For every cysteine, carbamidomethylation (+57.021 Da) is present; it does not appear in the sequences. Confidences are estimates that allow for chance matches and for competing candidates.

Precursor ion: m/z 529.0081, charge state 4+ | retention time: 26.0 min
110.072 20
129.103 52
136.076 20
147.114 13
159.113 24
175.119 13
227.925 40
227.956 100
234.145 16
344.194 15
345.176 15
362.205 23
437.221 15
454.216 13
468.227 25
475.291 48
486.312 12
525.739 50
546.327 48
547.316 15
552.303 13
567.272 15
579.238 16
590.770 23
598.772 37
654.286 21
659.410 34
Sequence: GRM(ox)SMKEVDEQM(ox)LAIQSK
Chance of being right: 0.80
Runners-up: GRMSM(ox)KEVDEQM(ox)LAIQSK (0.15)
Positional isomers that this scan does not fully resolve.
Protein's organism: Mus musculus | Precursor neutral mass: 2112.003 Da
Matched peaks (top candidate):
* 147.114 = y1+
* 234.145 = y2+
* 362.205 = y3+
* 475.291 = y4+
* 546.327 = y5+
* 659.410 = y6+
* 579.238 = b5+
* 468.227 = b8++
* 525.739 = b9++
* 654.286 = b11++
* 129.103 = y1-H2O+
* 344.194 = y3-H2O+
* 345.176 = y3-NH3+

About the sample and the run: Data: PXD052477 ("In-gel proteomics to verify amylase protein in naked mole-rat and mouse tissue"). Species listed for the study: Mus musculus and Heterocephalus glaber. Conditions of this sample: extract: in-gel tryptic digest. The peptides result from digestion with trypsin. The spectra come from Orbitrap Exploris 480, and fragmentation was by HCD.